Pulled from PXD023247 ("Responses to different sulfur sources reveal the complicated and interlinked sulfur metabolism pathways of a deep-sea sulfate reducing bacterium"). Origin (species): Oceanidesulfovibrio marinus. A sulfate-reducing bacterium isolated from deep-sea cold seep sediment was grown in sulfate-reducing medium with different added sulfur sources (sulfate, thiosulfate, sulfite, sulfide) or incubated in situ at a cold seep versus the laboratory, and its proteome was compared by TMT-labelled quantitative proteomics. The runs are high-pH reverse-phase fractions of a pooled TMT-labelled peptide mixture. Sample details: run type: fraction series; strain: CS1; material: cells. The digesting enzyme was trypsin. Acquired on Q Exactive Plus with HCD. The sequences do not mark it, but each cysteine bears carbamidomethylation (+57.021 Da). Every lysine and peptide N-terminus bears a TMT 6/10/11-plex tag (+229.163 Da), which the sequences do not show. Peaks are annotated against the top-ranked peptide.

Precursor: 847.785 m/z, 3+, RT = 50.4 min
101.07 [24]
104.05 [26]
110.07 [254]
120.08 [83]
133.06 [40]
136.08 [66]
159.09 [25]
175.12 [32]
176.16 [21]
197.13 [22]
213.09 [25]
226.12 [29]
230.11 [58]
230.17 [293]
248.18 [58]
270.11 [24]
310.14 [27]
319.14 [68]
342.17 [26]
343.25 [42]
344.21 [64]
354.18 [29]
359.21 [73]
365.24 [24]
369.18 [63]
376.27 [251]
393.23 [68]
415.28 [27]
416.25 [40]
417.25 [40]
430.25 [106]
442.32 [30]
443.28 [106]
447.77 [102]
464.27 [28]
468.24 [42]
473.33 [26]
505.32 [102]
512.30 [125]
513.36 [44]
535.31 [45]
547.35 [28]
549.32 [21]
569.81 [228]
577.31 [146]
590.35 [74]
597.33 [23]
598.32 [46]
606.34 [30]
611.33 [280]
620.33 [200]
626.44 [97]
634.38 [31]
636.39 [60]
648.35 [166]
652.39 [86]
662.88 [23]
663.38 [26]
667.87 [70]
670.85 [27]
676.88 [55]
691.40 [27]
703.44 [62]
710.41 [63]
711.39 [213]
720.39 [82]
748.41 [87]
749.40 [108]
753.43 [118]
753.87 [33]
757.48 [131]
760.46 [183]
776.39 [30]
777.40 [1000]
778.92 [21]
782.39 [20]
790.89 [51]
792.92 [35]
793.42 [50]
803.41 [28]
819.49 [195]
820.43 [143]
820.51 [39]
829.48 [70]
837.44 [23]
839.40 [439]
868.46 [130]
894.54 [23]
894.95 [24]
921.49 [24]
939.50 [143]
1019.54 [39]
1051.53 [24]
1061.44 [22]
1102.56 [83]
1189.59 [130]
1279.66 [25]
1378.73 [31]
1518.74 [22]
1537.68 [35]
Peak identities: 104.05 (imm M) | 110.07 (imm H) | 120.08 (imm F) | 136.08 (imm Y) | 230.17 (intact tag) | 343.25 (b1) | 376.27 (y1) | 442.32 (b2) | 447.77 (b6++) | 505.32 (y2) | 512.30 (b7++) | 513.36 (b3) | 569.81 (b8++) | 611.33 (b9-H2O++) | 620.33 (b9++) | 626.44 (b4) | 634.38 (y3-H2O) | 652.39 (y3) | 667.87 (b10-H2O++) | 676.88 (b10++) | 711.39 (b11-H2O++) | 720.39 (b11++) | 753.43 (y4) | 757.48 (b5) | 792.92 (b12-H2O++) | 793.42 (b12-H2O++ 13C) | 837.44 (b13++) | 868.46 (y5) | 894.54 (b6) | 894.95 (b14++) | 921.49 (y6-H2O) | 939.50 (y6) | 1102.56 (y7) | 1189.59 (y8) | 1518.74 (y11)
Proposed peptide: LVALMHEDTLSYADTFEK
How sure: 0.99
Mods: only the fixed ones | Molecular formula: C109[13C]8H183N23[15N]2O35S | Bonds covered: 17 of 17 | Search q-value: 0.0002 | Observed mass: 2540.333 Da | Order not shown by the fragments: none